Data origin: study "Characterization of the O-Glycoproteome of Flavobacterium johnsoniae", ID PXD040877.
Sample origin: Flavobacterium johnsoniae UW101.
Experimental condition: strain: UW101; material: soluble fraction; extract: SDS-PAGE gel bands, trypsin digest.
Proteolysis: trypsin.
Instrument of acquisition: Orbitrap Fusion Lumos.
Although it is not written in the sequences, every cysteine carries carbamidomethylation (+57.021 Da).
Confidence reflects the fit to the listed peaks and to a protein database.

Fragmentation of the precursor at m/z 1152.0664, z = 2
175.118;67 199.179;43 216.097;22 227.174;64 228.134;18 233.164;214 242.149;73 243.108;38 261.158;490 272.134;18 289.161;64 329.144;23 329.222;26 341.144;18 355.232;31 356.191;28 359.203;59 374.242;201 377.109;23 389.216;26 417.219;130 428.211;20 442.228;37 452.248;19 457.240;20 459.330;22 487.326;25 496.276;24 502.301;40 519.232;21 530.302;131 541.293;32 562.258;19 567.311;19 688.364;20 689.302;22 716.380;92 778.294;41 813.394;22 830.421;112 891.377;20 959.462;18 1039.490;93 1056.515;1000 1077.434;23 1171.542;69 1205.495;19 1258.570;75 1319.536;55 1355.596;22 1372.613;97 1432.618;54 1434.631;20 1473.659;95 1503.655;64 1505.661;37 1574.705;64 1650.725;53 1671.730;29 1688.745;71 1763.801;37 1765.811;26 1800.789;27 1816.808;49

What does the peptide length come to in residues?
Its length is 19 residues.

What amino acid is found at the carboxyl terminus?
The residue is arginine (R).

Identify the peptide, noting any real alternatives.
1) FLILQNTTNSDPENWLQNR	confident, 99%

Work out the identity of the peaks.
- y1, 175.12
- internal LI-28, 199.18
- internal NT, 216.10
- internal LI, 227.17
- a2, 233.16
- internal LQ, 242.15
- internal QN, 243.11
- b2, 261.16
- y2-17, 272.13
- y2, 289.16
- internal PEN, 341.14
- internal ILQ, 355.23
- internal LQN, 356.19
- b3, 374.24
- y3, 417.22
- internal LQNT, 457.24
- a4, 459.33
- b4, 487.33
- y4, 530.30
- y5, 716.38
- y6-17, 813.39
- y6, 830.42
- y7, 959.46
- y8-17, 1039.49
- y8, 1056.52
- y9, 1171.54
- y10, 1258.57
- y11-17, 1355.60
- y11, 1372.61
- y12, 1473.66
- y13, 1574.71
- y14-17, 1671.73
- y14, 1688.75
- y15, 1816.81

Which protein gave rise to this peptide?
Peptidase subfamily M23B-like protein (Fjoh_1067, A5FL26), residues 399 to 417.

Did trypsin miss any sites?
Missed cleavages: none.